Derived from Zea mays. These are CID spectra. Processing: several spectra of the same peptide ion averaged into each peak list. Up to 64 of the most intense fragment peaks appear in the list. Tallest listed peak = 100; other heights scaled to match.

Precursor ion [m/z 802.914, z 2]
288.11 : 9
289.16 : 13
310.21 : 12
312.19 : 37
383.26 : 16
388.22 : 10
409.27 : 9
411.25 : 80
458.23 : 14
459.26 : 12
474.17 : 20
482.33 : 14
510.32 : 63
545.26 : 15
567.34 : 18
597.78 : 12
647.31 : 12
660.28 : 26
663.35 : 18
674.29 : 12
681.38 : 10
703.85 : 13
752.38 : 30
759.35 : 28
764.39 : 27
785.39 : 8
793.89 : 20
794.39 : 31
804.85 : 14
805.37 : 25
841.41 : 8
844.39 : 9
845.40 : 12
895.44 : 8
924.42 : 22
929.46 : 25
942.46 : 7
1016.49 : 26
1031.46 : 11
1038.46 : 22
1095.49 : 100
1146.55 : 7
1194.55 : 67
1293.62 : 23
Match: TPIVVGNC(cam)TGFAVNR (secure, 99%)
Mods: carbamidomethylation on C8 | Formula: C69H113N21O21S | Calculated monoisotopic mass: 1603.8141 Da | Order taken from the database: G10-F11, N14-R15
Assignments: 289.16 = y2+ +NR, 388.22 = y3+ +V, 459.26 = y4+ +A, 663.35 = y6+ +GF, 764.39 = y7+ +T, 924.42 = y8+ +C(cam), 1038.46 = y9+ +N, 1095.49 = y10+ +G, 1194.55 = y11+ +V, 597.78 = y11++, 1293.62 = y12+ +V, 647.31 = y12++, 703.85 = y13++ +I, 752.38 = y14++ +P, 312.19 = b3+ +TPI, 411.25 = b4+ +V, 510.32 = b5+ +V, 567.34 = b6+ +G, 681.38 = b7+ +N, 841.41 = b8+ +C(cam), 942.46 = b9+ +T, 1146.55 = b11+ +GF, 383.26 = a4+, 482.33 = a5+, 793.89 = prec-H2O++, 794.39 = prec-NH3++, 310.21 = internal PIV, 409.27 = internal PIVV